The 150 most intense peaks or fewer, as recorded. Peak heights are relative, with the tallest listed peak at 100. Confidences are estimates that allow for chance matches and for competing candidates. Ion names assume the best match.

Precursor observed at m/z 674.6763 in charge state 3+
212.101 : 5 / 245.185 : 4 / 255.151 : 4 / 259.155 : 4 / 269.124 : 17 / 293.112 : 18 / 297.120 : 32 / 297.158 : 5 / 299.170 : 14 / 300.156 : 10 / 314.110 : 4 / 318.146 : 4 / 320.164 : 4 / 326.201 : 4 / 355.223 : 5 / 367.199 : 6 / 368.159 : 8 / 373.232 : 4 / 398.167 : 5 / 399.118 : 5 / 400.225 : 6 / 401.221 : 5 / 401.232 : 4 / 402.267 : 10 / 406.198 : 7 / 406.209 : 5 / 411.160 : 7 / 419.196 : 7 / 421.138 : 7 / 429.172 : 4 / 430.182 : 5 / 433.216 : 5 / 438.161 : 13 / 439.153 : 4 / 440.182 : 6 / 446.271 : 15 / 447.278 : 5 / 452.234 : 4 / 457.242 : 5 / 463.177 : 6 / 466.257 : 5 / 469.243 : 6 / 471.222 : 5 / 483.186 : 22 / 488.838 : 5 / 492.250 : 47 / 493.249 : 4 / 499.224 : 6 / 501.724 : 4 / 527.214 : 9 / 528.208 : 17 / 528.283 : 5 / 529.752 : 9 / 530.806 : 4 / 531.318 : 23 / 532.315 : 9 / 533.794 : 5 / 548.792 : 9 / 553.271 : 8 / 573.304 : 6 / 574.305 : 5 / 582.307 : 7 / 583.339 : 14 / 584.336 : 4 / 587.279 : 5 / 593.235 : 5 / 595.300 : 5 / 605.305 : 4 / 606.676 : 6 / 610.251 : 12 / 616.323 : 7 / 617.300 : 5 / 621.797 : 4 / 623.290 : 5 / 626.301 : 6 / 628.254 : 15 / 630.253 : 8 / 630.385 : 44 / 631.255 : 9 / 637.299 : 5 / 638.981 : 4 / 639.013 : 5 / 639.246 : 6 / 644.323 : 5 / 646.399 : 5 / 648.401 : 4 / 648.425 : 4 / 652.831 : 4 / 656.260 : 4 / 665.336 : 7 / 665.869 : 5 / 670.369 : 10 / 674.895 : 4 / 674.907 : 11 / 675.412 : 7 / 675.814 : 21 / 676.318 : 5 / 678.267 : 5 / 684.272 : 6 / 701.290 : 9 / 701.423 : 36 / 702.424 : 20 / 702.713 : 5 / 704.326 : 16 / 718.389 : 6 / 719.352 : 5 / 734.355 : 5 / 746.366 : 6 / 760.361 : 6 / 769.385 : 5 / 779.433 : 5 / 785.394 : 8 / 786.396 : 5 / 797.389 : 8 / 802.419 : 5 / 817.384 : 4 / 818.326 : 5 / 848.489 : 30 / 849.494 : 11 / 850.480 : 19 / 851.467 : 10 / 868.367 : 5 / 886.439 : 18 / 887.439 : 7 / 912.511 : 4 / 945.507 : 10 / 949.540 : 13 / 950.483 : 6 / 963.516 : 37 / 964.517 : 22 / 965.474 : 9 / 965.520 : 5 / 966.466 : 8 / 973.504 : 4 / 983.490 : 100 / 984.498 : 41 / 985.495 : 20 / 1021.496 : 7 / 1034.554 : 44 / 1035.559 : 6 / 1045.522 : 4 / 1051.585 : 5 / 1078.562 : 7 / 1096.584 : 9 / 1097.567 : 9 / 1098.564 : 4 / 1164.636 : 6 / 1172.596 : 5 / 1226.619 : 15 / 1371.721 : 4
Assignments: 446.27 is y4, 583.34 is y5, 670.37 is y6, 785.39 is y7, 886.44 is y8, 983.49 is y9, 492.25 is y9^2, 1096.58 is y10, 548.79 is y10^2, 299.17 is b2, 400.23 is b3, 797.39 is b6, 965.47 is y9-H2O, 1078.56 is y10-H2O, 469.24 is b4-H2O, 616.32 is b5-H2O, 617.30 is b5-NH3, 1021.50 is b8-H2O, 406.20 is int(YEL), 440.18 is int(FYE), 499.22 is int(TSFY), 527.21 is int(SFYE), 553.27 is int(FYEL), 447.28 is y4 13C, 786.40 is y7 13C, 887.44 is y8 13C, 984.50 is y9 13C, 985.50 is y9 13C2
Top candidate: (cam)-IQTSFYELPTDSHASLR
Est. probability: 0.35
Other contenders: anything else 0.65
Measured neutral mass: 2021.007 Da

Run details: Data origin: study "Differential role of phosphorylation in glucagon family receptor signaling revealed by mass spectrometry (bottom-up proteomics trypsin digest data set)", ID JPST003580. Sample organism: Homo sapiens. Experimental condition: strain: FreeStyle 293-F; material: cells; treatment: vehicle (DMSO); time: 10 min. Cleavage enzyme: trypsin.